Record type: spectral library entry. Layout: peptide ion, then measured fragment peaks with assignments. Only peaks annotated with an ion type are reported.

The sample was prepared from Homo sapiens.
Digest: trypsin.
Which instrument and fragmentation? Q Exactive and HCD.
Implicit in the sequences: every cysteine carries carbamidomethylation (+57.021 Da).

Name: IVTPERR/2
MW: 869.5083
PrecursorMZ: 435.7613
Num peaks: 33
112.087 94 Imm-R-NH3
158.092 53 y1-NH3
173.128 12 internal-VT-CO
175.119 999 y1
185.165 782 a2
199.107 21 internal-TP
201.123 59 internal-VT
213.160 524 b2
227.102 52 internal-PE
270.647 74 y4-NH3++
279.161 321 y4++
313.208 64 y2-H2O
314.209 94 b3
320.679 24 y5-H2O++
321.171 52 y5-NH3++
328.150 44 internal-TPE
329.684 343 y5++
331.219 217 y2
370.214 43 y6-H2O++
379.219 239 y6++
383.203 65 internal-PER
426.755 99 precursor-H2O++
443.234 16 y3-NH3
484.250 101 internal-TPER
539.304 14 y4-H2O
540.288 190 y4-NH3
557.314 450 y4
640.350 42 y5-H2O
641.334 367 y5-NH3
658.361 408 y5
696.401 55 b6
740.403 149 y6-NH3
757.430 144 y6
Estimated probability: 0.98